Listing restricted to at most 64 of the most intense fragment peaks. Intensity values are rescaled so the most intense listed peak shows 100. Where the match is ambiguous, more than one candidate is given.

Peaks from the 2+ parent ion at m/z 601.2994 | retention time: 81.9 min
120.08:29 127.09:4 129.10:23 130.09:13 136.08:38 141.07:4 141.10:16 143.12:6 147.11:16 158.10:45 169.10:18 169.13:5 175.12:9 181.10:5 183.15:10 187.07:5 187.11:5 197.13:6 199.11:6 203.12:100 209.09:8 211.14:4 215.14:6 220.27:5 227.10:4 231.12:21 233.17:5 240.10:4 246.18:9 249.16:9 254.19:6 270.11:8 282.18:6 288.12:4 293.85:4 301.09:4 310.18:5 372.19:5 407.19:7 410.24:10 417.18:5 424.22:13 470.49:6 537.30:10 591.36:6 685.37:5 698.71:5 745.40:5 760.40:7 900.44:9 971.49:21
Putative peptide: MVASEFLNYK (99%)
Modified residues: none
Calculated mass: 1200.5849 Da
Precursor mass error: -0.5 ppm
Bonds covered: 6 of 9
Neutral mass: 1200.584 Da
Fragment annotation:
  120.08 Imm-F
  129.10 y1-H2O
  130.09 y1-NH3
  136.08 Imm-Y
  147.11 y1
  203.12 a2
  231.12 b2
  270.11 int(ASE-H2O)
  288.12 int(ASE)
  310.18 y2
  407.19 y3-NH3
  424.22 y3
  537.30 y4
  900.44 y7
  971.49 y8

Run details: Conditions of this sample: organism: Clostridium kluyveri-dominated enrichment culture; material: cell pellet; medium: mineral medium. The digesting enzyme was trypsin. Fragmentation was carried out by HCD, with Q Exactive as the instrument.